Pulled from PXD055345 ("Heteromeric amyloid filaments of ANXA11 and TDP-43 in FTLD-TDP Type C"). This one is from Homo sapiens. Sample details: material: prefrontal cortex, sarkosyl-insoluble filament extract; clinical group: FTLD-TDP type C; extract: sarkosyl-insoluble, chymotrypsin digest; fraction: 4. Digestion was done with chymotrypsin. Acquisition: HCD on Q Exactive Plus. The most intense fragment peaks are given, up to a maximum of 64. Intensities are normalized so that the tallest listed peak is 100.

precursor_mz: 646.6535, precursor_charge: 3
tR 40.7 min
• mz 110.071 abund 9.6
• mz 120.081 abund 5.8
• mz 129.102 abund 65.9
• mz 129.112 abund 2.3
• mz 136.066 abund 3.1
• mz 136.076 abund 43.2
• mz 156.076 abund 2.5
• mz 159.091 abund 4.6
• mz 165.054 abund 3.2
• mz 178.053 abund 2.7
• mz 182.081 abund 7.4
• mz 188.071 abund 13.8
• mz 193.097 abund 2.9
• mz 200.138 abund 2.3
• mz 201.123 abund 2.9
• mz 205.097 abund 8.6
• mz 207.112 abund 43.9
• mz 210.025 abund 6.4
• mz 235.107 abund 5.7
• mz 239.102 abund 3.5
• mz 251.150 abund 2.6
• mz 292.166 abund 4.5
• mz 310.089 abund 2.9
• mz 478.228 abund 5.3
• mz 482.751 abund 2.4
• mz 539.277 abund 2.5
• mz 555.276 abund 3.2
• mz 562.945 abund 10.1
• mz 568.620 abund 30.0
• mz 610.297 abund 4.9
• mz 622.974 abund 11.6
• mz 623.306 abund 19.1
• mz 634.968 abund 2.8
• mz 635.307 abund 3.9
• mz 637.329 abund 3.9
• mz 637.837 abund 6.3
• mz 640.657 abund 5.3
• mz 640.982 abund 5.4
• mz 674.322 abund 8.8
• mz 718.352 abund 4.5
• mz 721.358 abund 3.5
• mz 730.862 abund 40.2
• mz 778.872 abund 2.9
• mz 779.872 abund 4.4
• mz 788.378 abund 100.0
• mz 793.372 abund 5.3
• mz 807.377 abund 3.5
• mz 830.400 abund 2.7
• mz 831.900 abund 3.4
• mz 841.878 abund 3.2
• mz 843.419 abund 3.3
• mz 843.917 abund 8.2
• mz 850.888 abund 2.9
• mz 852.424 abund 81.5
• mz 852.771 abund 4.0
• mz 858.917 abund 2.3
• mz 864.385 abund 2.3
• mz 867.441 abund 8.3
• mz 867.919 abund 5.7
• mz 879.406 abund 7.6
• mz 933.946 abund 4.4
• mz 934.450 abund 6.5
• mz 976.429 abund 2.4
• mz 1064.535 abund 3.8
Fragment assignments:
129.11  imm R
136.08  imm Y
159.09  imm W
205.10  y1
207.11  a2
235.11  b2
292.17  internal YK
478.23  b4
568.62  y14+++
610.30  y10++
622.97  y15+++
623.31  y15+++ 13C
640.98  precursor-NH3+++
674.32  y11++
730.86  y12++
779.87  y13-NH3++
788.38  y13++
843.42  y14-H2O++
843.92  y14-NH3++
852.42  y14++
858.92  b15-NH3++
933.95  y15++
934.45  y15++ 13C
Match: AYKDLQSREETRNAAW (near certain, 99%)
Bond coverage: 7 of 15
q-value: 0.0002
From protein: Protein NipSnap homolog 1 (NIPSNAP1, Q9BPW8)
Residues: 236-251
Organism: Homo sapiens
Order not shown by the fragments: S7-A15